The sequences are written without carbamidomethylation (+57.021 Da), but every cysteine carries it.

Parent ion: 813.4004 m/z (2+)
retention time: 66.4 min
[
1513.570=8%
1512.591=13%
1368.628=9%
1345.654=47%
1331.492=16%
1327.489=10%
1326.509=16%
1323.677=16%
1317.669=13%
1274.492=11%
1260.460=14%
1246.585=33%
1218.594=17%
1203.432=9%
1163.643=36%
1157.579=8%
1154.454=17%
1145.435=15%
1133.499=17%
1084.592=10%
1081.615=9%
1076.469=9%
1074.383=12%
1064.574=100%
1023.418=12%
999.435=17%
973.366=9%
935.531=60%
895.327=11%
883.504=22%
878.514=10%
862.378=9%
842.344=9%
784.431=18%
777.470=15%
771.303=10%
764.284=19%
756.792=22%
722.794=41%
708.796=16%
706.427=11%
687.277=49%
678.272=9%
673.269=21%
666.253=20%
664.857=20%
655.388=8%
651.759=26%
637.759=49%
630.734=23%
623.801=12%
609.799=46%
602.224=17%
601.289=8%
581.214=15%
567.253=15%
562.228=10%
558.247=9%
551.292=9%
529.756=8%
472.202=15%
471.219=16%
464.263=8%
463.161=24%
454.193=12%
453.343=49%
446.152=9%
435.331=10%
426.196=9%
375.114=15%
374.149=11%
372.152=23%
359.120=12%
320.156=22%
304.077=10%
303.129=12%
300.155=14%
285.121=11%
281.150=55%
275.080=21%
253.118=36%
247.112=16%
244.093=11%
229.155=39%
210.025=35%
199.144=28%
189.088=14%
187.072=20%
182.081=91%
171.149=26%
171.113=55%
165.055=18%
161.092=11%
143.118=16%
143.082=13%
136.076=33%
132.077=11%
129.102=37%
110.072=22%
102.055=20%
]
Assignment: STNCVEGTARGIVVY
Chance of being right: 99%
Theoretical neutral mass: 1624.7879 Da; Precursor mass error: -1.0 ppm; Bonds covered: 13 of 14; From protein: Sodium/potassium-transporting ATPase subunit alpha-1 (ATP1A1, P05023); Order taken from the database: S1-T2
Fragment annotation:
m/z 1064.57: y10+
m/z 182.08: y1+
m/z 935.53: y9+
m/z 281.15: y2+
m/z 1345.65: b13+
m/z 1163.64: y11+
m/z 1246.59: b12+
m/z 136.08: imm(Y)
m/z 463.16: b4+
m/z 673.27: b6-H2O+
m/z 102.06: imm(E)
m/z 1218.59: a12+
m/z 1133.50: b11+
m/z 1323.68: y12+
m/z 777.47: y7+
m/z 567.25: b11++
m/z 189.09: b2+
m/z 303.13: b3+
m/z 623.80: b12++
m/z 374.15: internal NCV
m/z 161.09: a2+
m/z 706.43: y6+
m/z 285.12: b3-H2O+
m/z 878.51: y8+
m/z 562.23: b5+
m/z 1076.47: b10+
m/z 558.25: b11-H2O++

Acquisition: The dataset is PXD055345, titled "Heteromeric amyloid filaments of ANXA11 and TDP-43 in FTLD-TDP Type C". The sample was sourced from Homo sapiens. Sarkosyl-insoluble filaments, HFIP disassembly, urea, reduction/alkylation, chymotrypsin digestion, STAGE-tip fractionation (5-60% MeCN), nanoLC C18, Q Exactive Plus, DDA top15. Experimental condition: material: prefrontal cortex, sarkosyl-insoluble filament extract; clinical group: FTLD-TDP type C; extract: sarkosyl-insoluble, chymotrypsin digest; fraction: 3. The proteins were cleaved with chymotrypsin. Instrument used: Q Exactive Plus. Fragmentation used: HCD.